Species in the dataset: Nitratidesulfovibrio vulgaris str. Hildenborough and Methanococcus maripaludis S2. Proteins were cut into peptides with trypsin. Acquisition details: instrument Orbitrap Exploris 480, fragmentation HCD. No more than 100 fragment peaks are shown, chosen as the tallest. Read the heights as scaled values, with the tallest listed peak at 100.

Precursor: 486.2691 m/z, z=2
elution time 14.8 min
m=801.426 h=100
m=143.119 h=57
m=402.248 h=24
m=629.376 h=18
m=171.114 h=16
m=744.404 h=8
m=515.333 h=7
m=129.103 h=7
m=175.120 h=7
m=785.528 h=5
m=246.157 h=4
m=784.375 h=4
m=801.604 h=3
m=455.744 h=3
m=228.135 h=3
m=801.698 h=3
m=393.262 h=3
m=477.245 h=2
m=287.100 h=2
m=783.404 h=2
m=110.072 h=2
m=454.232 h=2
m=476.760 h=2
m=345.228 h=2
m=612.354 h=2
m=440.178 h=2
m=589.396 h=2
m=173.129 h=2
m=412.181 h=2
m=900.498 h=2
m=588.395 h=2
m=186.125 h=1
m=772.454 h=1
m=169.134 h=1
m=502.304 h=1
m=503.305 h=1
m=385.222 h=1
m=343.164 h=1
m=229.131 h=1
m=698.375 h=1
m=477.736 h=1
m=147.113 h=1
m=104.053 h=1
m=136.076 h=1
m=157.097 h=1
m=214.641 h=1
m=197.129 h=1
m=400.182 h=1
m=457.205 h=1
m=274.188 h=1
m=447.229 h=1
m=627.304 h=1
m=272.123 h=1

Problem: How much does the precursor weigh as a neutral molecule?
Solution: M = (m/z − 1.00728) × 2 = 970.524 Da.

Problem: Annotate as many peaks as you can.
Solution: {"internal VG-CO": 129.10, "a2": 143.12, "internal VG": 157.10, "b2": 171.11, "y1": 175.12, "b3": 228.14, "y2-NH3": 229.13, "y2": 246.16, "internal VGD": 272.12, "internal GDN": 287.10, "b4": 343.16, "y3": 345.23, "y4-NH3": 385.22, "internal GDNL": 400.18, "y4": 402.25, "b5-NH3": 440.18, "b5": 457.21, "y5": 515.33, "y6-NH3": 612.35, "y6": 629.38, "y7": 744.40, "y8": 801.43, "y9": 900.50}

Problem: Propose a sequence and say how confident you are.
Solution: AVGDNLGVAR
Estimated probability: 0.99
Alternative assignments: none in contention